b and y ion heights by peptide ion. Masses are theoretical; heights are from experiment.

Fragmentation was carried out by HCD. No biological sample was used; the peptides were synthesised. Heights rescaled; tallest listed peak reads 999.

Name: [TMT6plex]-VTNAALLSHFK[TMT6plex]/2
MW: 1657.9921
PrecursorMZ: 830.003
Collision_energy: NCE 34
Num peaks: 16
329.239 609 b_1
376.276 999 y_1
430.286 210 b_2
523.344 589 y_2
544.329 370 b_3
615.366 400 b_4
660.403 370 y_3
686.403 480 b_5
747.435 480 y_4
799.488 749 b_6
860.519 539 y_5
912.572 400 b_7
973.603 170 y_6
999.604 330 b_8
1136.662 180 b_9
1330.768 370 y_10

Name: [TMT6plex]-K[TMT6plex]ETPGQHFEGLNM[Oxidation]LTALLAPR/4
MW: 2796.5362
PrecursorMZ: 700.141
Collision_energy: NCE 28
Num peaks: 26
272.172 125 y_2
343.209 250 y_3
412.908 125 b_7^3+
456.293 437 y_4
504.945 250 b_9^3+
523.952 312 b_10^3+
550.329 187 b_6^2+
561.647 125 b_11^3+
569.377 312 y_5
599.661 562 b_12^3+
618.859 187 b_7^2+
640.414 437 y_6
648.673 999 b_13^3+
686.368 437 b_14^3+
692.393 187 b_8^2+
720.050 250 b_15^3+
737.712 125 y_20^3+
741.462 687 y_7
743.729 187 b_16^3+
756.914 187 b_9^2+
781.424 62 y_14^2+
785.425 125 b_10^2+
841.967 187 b_11^2+
854.546 250 y_8
1001.581 125 y_9
1115.624 125 y_10

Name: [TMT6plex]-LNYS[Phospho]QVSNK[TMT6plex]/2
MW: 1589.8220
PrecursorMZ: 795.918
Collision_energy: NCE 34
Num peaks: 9
343.254 999 b_1
376.276 549 y_1
457.297 909 b_2
490.319 350 y_2
577.351 969 y_3
620.361 340 b_3
676.419 320 y_4
804.478 260 y_5
1014.486 30 b_6

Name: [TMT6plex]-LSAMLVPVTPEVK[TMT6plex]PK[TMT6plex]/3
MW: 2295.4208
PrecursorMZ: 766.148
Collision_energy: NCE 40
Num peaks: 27
343.254 170 b_1
376.276 120 y_1
415.797 40 y_3^2+
430.286 140 b_2
465.331 100 y_4^2+
473.328 759 y_2
501.323 370 b_3
529.852 20 y_5^2+
578.379 360 y_6^2+
628.903 140 y_7^2+
632.364 919 b_4
678.437 10 y_8^2+
726.963 140 y_9^2+
745.448 999 b_5
776.497 10 y_10^2+
830.586 100 y_3
844.516 579 b_6
912.557 20 b_13^2+
929.655 60 y_4
941.569 10 b_7
1040.638 30 b_8
1058.697 30 y_5
1141.685 20 b_9
1155.750 210 y_6
1256.798 40 y_7
1355.866 10 y_8
1452.919 80 y_9

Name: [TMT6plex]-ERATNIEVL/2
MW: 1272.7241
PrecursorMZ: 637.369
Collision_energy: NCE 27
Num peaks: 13
132.102 40 y_1
231.170 120 y_2
359.213 10 b_1
360.213 20 y_3
401.224 40 b_5^2+
457.766 70 b_6^2+
458.267 30 y_8^2+
522.288 879 b_7^2+
571.822 999 b_8^2+
914.526 20 b_6
915.526 20 y_8
1043.568 90 b_7
1142.637 10 b_8

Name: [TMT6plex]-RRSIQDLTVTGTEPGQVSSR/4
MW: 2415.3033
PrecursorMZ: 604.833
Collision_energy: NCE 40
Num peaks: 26
175.119 190 y_1
262.151 50 y_2
329.196 140 b_6^3+
349.183 250 y_3
365.696 200 y_7^2+
366.891 30 b_7^3+
371.748 10 b_4^2+
386.271 10 b_1
400.573 40 b_8^3+
435.777 80 b_5^2+
448.251 290 y_4
486.286 10 b_11^3+
493.291 829 b_6^2+
549.833 110 b_7^2+
576.310 170 y_5
600.357 300 b_8^2+
633.331 619 y_6
649.891 180 b_9^2+
700.415 70 b_10^2+
728.925 160 b_11^2+
730.384 999 y_7
779.449 50 b_12^2+
843.970 80 b_13^2+
859.427 40 y_8
985.574 20 b_6
1017.496 20 y_10

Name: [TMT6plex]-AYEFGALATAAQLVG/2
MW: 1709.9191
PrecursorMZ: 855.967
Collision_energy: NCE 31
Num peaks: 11
464.271 32 b_2
593.313 81 b_3
740.382 97 b_4
797.403 129 b_5
868.440 999 b_6
981.524 467 b_7
1052.561 419 b_8
1153.609 193 b_9
1224.646 97 b_10
1295.683 161 b_11
1423.742 64 b_12

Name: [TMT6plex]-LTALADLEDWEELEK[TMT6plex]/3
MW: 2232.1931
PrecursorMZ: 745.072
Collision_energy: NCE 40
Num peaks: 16
343.254 190 b_1
376.276 629 y_1
444.302 210 b_2
505.318 639 y_2
515.339 500 b_3
618.402 350 y_3
628.423 490 b_4
699.460 260 b_5
747.445 280 y_4
814.487 999 b_6
876.488 130 y_5
927.571 130 b_7
1056.614 90 b_8
1062.567 20 y_6
1171.641 330 b_9
1177.594 20 y_7

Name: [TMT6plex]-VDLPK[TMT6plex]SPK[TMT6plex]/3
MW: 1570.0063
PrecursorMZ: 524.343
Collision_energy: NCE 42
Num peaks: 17
237.168 10 y_2^2+
329.239 210 b_1
376.276 190 y_1
444.266 999 b_2
459.313 30 y_4^2+
473.328 539 y_2
506.334 80 b_5^2+
507.839 500 y_5^2+
549.850 70 b_6^2+
557.350 270 b_3
560.361 240 y_3
564.381 400 y_6^2+
621.895 120 y_7^2+
654.402 30 b_4
917.618 20 y_4
1014.671 50 y_5
1242.782 10 y_7

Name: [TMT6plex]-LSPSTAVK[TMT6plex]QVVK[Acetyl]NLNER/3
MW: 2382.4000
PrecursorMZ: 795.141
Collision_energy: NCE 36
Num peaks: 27
175.119 549 y_1
304.162 160 y_2
343.254 699 b_1
418.204 120 y_3
430.286 819 b_2
531.289 130 y_4
621.895 380 b_8^2+
645.331 130 y_5
685.924 829 b_9^2+
715.419 210 b_5
735.458 899 b_10^2+
749.949 330 y_10^2+
784.992 509 b_11^2+
786.456 330 b_6
799.483 140 y_11^2+
815.437 400 y_6
870.045 370 b_12^2+
885.524 380 b_7
914.505 420 y_7
927.067 320 b_13^2+
977.568 789 y_15^2+
983.609 150 b_14^2+
1013.574 280 y_8
1021.084 999 y_16^2+
1040.630 230 b_15^2+
1105.151 280 b_16^2+
1141.632 330 y_9

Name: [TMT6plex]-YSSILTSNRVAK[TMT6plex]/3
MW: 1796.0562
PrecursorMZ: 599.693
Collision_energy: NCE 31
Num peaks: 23
351.745 80 y_4^2+
376.276 490 y_1
393.234 320 b_1
408.766 90 y_5^2+
447.313 999 y_2
452.282 120 y_6^2+
480.266 120 b_2
502.806 60 y_7^2+
546.381 779 y_3
559.348 200 y_8^2+
567.298 350 b_3
615.890 120 y_9^2+
626.348 639 b_9^2+
659.406 310 y_10^2+
675.883 90 b_10^2+
680.382 689 b_4
702.922 999 y_11^2+
711.401 150 b_11^2+
793.466 639 b_5
894.513 310 b_6
981.545 100 b_7
1004.605 40 y_7
1095.588 60 b_8

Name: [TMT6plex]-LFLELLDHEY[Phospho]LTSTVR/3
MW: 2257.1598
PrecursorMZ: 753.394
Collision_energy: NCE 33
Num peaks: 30
175.119 350 y_1
274.187 60 y_2
343.254 160 b_1
375.235 60 y_3
462.267 160 y_4
490.323 130 b_2
563.315 220 y_5
593.269 999 y_9^2+
603.407 150 b_3
605.855 360 b_8^2+
650.782 430 y_10^2+
670.377 440 b_9^2+
676.399 240 y_6
707.324 130 y_11^2+
732.449 649 b_4
763.866 200 y_12^2+
791.891 330 b_10^2+
828.387 30 y_13^2+
845.533 470 b_5
848.433 140 b_11^2+
884.930 40 y_14^2+
898.957 60 b_12^2+
919.428 410 y_7
958.464 80 y_15^2+
1042.531 50 b_15^2+
1048.471 390 y_8
1073.644 669 b_7
1185.530 100 y_9
1300.557 140 y_10
1413.641 30 y_11

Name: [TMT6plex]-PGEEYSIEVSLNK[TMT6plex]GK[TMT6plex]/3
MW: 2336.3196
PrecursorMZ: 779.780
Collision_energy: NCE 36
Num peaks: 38
327.223 20 b_1
376.276 559 y_1
384.244 220 b_2
395.781 250 y_3^2+
433.297 999 y_2
452.803 350 y_4^2+
509.345 360 y_5^2+
513.287 659 b_3
552.861 659 y_6^2+
602.395 699 y_7^2+
642.330 729 b_4
666.916 300 y_8^2+
723.458 170 y_9^2+
766.974 270 y_10^2+
790.555 310 y_3
805.393 460 b_5
848.506 320 y_11^2+
892.425 759 b_6
904.598 699 y_4
913.027 250 y_12^2+
953.022 220 b_13^2+
977.549 200 y_13^2+
981.533 120 b_14^2+
1005.509 500 b_7
1006.059 140 y_14^2+
1017.682 310 y_5
1104.714 779 y_6
1134.552 769 b_8
1203.782 310 y_7
1233.620 300 b_9
1320.652 170 b_10
1332.825 350 y_8
1433.736 60 b_11
1445.909 90 y_9
1532.941 170 y_10
1547.779 90 b_12
1696.005 50 y_11
1954.090 40 y_13

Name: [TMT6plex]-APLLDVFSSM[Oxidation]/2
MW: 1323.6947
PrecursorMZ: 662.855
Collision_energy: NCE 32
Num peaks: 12
166.053 420 y_1
253.085 400 y_2
301.207 90 b_1
340.117 170 y_3
487.186 60 y_4
511.344 110 b_3
624.428 130 b_4
739.455 999 b_5
838.524 679 b_6
985.592 450 b_7
1072.624 220 b_8
1159.656 50 b_9